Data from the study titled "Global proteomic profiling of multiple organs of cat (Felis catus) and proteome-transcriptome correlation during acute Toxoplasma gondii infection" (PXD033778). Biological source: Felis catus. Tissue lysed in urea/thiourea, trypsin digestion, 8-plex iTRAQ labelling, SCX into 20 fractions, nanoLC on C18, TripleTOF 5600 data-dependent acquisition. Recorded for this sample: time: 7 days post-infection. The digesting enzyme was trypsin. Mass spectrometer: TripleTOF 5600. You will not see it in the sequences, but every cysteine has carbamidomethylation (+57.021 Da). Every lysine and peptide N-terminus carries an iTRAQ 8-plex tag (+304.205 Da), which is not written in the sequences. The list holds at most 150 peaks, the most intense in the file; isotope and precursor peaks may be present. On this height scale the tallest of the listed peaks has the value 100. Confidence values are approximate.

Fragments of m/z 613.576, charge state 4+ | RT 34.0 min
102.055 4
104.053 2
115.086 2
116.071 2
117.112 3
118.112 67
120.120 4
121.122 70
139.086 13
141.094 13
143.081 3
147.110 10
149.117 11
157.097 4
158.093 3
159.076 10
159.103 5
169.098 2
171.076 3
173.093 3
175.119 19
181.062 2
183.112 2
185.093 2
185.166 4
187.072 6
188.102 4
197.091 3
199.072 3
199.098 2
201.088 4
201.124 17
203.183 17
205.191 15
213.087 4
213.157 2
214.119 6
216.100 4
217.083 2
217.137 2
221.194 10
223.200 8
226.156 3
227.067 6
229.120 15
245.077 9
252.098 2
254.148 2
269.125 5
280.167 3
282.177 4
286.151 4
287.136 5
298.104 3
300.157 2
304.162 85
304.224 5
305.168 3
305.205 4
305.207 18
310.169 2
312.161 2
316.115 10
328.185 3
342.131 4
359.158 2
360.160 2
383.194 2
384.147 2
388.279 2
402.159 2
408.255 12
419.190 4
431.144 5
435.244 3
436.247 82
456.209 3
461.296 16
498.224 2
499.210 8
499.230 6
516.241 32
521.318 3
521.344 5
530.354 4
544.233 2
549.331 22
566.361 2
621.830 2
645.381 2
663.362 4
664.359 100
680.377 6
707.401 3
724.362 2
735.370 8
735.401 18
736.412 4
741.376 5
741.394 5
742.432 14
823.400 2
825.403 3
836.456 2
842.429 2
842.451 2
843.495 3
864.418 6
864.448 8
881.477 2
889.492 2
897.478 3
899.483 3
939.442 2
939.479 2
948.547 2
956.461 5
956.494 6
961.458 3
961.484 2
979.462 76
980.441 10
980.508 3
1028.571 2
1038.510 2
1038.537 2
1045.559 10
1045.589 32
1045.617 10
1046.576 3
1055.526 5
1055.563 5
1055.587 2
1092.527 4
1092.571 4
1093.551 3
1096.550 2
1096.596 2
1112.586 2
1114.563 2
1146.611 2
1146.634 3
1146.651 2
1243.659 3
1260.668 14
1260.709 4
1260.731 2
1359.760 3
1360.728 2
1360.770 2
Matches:
1) MLDAEDIVNTPKPDER - 99%
Theoretical neutral mass: 2450.2936 Da
From protein: Actinin alpha 2 (ACTN2, A0ABI7XGL5)
Location: 228-243
Observed mass: 2450.275 Da
Order taken from the database: none
Annotation: 664.359 b3, 304.162 y2, 436.247 b1, 979.462 b6, 121.122 reporter, 118.112 reporter, 516.241 y4, 1045.589 y6, 549.331 b2, 175.119 y1, 735.401 b4, 201.124 LD-CO internal, 229.120 LD internal, 1260.668 y8, 408.255 a1, 159.076 DA-CO internal, 316.115 DAE internal, 245.077 ED internal, 864.448 b5, 499.210 y4-NH3, 214.119 VN internal, 680.377 y9 2+, 227.067 ED-H2O internal, 187.072 DA internal, 287.136 y2-NH3, 431.144 DAED internal, 521.344 a2, 286.151 y2-H2O, 120.120 reporter, 201.088 AE internal, 213.087 PD internal, 216.100 NT internal, 188.102 NT-CO internal, 1092.571 b7, 419.190 y3, 342.131 PDE internal, 102.055 E immonium, 1243.659 y8-NH3, 961.458 b6-H2O, 1146.634 y7, 173.093 AE-CO internal, 707.401 a4, 305.168 y2 isotope, 1359.760 y9, 158.093 y1-NH3, 298.104 DAE-H2O internal, 328.185 DIV internal, 117.112 reporter, 948.547 y5, 1028.571 y6-NH3, 402.159 y3-NH3, 1360.770 y9 isotope, 621.830 y8-H2O 2+, 104.053 M immonium, 217.083 ED-CO internal, 300.157 LDA internal, 498.224 y4-H2O, 185.093 PD-CO internal